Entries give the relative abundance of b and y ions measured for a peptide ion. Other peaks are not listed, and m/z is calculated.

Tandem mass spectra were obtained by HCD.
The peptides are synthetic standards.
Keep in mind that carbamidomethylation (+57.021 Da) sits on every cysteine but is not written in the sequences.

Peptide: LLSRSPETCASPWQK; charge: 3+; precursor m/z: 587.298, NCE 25
147.113, 6 y1
227.175, 16 b2
275.171, 1 y2
279.655, 4 y4++
323.171, 2 y5++
392.222, 4 b7++
438.705, 6 y7++
442.745, 7 b8++
461.251, 1 y3
489.229, 6 y8++
522.761, 5 b9++
558.303, 24 y4
601.795, 7 b11++
645.336, 22 y5
716.373, 25 y6
767.359, 100 y13++
783.436, 14 b7
807.391, 2 b14++
823.901, 22 y14++
876.403, 14 y7
884.484, 10 b8
977.451, 9 y8
1044.514, 1 b9
1115.551, 2 b10

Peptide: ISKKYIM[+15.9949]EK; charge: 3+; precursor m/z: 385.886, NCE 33
147.113, 78 y1
201.123, 12 b2
276.155, 31 y2
414.220, 19 y6++
423.191, 80 y3
478.268, 21 y7++
521.784, 68 y8++
536.275, 49 y4
620.377, 21 b5
699.338, 100 y5
827.433, 96 y6

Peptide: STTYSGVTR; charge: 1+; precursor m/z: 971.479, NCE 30
175.119, 100 y1
276.167, 18 y2
290.135, 11 b3
432.257, 16 y4
453.198, 11 b4
519.289, 16 y5
597.251, 14 b6
696.320, 12 b7
783.400, 10 y7

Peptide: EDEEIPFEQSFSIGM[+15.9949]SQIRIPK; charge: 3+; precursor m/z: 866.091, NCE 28
244.166, 10 y2
245.077, 9 b2
357.250, 1 y3
374.119, 12 b3
503.162, 27 b4
513.351, 3 y4
616.246, 6 b5
740.403, 3 y13++
804.432, 3 y14++
841.525, 2 y7
868.954, 6 y15++
942.488, 3 y16++
991.014, 100 y17++
1045.582, 7 y9
1047.556, 7 y18++
1112.078, 4 y19++
1158.666, 2 y10
1245.698, 4 y11
1479.799, 2 y13

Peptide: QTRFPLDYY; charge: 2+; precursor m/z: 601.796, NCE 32
182.081, 25 y1
315.672, 2 b5++
345.145, 16 y2
386.215, 5 b3
429.727, 2 b7++
511.259, 2 b8++
533.283, 7 b4
630.336, 1 b5
670.308, 1 y5
743.420, 10 b6
858.447, 100 b7
973.478, 2 y7
1021.510, 11 b8
1074.526, 1 y8

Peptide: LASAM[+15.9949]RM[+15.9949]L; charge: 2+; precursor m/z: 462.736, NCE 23
185.128, 49 b2
272.160, 8 b3
279.137, 1 y2
327.159, 2 y5++
343.198, 1 b4
370.675, 37 y6++
397.188, 13 b7++
406.194, 14 y7++
435.238, 5 y3
582.274, 14 y4
646.334, 1 b6
653.311, 15 y5
740.343, 100 y6
793.370, 3 b7
811.380, 27 y7

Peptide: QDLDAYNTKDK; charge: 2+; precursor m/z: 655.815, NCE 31
147.113, 51 y1
244.093, 59 b2
262.140, 47 y2
357.177, 15 b3
390.235, 26 y3
420.217, 15 y7++
472.204, 8 b4
477.730, 11 y8++
491.282, 29 y4
534.272, 26 y9++
591.786, 10 y10++
605.325, 52 y5
768.389, 87 y6
839.426, 78 y7
954.453, 100 y8
1067.537, 57 y9
1182.564, 21 y10

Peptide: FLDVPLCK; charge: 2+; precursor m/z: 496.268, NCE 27
147.113, 3 y1
261.160, 34 b2
307.143, 19 y2
376.187, 37 b3
420.228, 3 y3
422.733, 1 y7++
475.255, 3 b4
517.280, 94 y4
616.349, 24 y5
731.376, 100 y6
844.460, 15 y7

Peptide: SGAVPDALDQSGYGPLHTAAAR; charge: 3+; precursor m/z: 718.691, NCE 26
145.061, 3 b2
216.098, 26 b3
315.166, 8 b4
388.230, 2 y4
489.278, 2 y5
600.810, 2 y12++
626.337, 2 y6
664.839, 3 y13++
722.352, 7 y14++
778.894, 4 y15++
814.413, 7 y16++
836.474, 2 y8
871.926, 4 y17++
893.495, 4 y9
920.453, 100 y18++
969.987, 4 y19++
1113.580, 2 y11
1200.612, 3 y12
1328.671, 2 y13
1443.698, 1 y14

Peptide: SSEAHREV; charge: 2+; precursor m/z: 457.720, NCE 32
175.071, 28 b2
270.648, 20 y4++
304.114, 12 b3
306.167, 25 y5++
334.659, 5 b6++
370.688, 15 y6++
399.180, 13 b7++
403.230, 28 y3
414.204, 35 y7++
540.289, 77 y4
611.326, 100 y5
668.311, 3 b6
740.369, 68 y6
827.401, 18 y7

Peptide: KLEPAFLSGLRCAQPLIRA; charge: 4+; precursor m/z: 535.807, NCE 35
242.186, 3 b2
246.156, 3 y2
285.192, 31 y5++
343.697, 1 b6++
359.240, 15 y3
371.229, 18 b3
400.239, 3 b7++
443.755, 2 b8++
468.282, 4 b4
472.324, 11 y4
539.319, 34 b5
542.806, 4 y9++
569.377, 87 y5
599.348, 5 y10++
606.859, 1 b11++
627.859, 34 y11++
671.375, 100 y12++
686.387, 51 b6
686.874, 3 b12++
697.436, 1 y6
722.392, 10 b13++
727.917, 17 y13++
786.422, 5 b14++
799.471, 7 b7
801.451, 3 y14++

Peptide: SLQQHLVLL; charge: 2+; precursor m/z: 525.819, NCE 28
132.102, 27 y1
201.123, 12 b2
245.186, 58 y2
329.182, 2 b3
354.195, 10 b6++
403.730, 11 b7++
425.761, 2 y7++
457.241, 1 b4
460.272, 6 b8++
594.299, 12 b5
594.397, 3 y5
707.383, 41 b6
722.456, 3 y6
806.452, 100 b7
850.515, 11 y7
919.536, 27 b8

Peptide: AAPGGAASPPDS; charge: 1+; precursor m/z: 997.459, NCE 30
221.077, 1 y2
318.130, 7 y3
354.177, 12 b5
415.182, 100 y4
425.214, 5 b6
496.251, 5 b7
502.214, 8 y5
583.283, 7 b8
680.336, 2 b9
855.384, 11 y10

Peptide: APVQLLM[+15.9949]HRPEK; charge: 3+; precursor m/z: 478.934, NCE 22
147.113, 5 y1
169.097, 19 b2
268.166, 7 b3
373.208, 2 y3
396.224, 5 b4
407.205, 2 y6++
463.747, 10 y7++
509.308, 2 b5
520.289, 24 y8++
531.797, 2 b9++
584.319, 55 y9++
633.853, 100 y10++
644.845, 12 b11++
666.368, 5 y5
682.379, 38 y11++